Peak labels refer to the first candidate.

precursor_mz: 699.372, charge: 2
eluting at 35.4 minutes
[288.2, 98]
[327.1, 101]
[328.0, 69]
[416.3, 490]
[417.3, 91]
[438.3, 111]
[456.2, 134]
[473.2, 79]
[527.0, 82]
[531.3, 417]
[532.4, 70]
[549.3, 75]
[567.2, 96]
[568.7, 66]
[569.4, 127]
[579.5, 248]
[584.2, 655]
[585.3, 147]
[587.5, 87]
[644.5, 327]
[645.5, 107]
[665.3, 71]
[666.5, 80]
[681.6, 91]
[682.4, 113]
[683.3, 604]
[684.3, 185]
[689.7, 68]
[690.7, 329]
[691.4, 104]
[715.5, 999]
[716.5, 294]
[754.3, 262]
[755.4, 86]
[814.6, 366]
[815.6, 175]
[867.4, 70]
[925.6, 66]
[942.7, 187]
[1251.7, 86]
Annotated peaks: 416.3: y3, 417.3: y3 13C, 438.3: b4-H2O, 456.2: b4, 527.0: y9-H2O^2, 531.3: y4, 532.4: y4 13C, 567.2: b5-NH3, 579.5: y10^2, 584.2: b5, 585.3: b5 13C, 644.5: y5, 645.5: y5 13C, 665.3: b6-H2O, 683.3: b6, 684.3: b6 13C, 690.7: parent-H2O^2, 715.5: y6, 716.5: y6 13C, 754.3: b7, 755.4: b7 13C, 814.6: y7, 815.6: y7 13C, 867.4: b8, 925.6: y8-NH3, 942.7: y8, 1251.7: b11
Top candidate: (pyro)-QESQQVALDLRK, probability 99%
Mods: cyclisation to pyroglutamate on the N-terminus; Formula: C59H100N18O21; Bonds covered: 8 of 11; Residues whose order the peaks leave open: Q1-E2, S3-Q4, L10-R11

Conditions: The digesting enzyme was trypsin. Peptides were fragmented with CID and the spectra were recorded on LTQ Orbitrap Velos. Fragment tolerance: 0.5 m/z.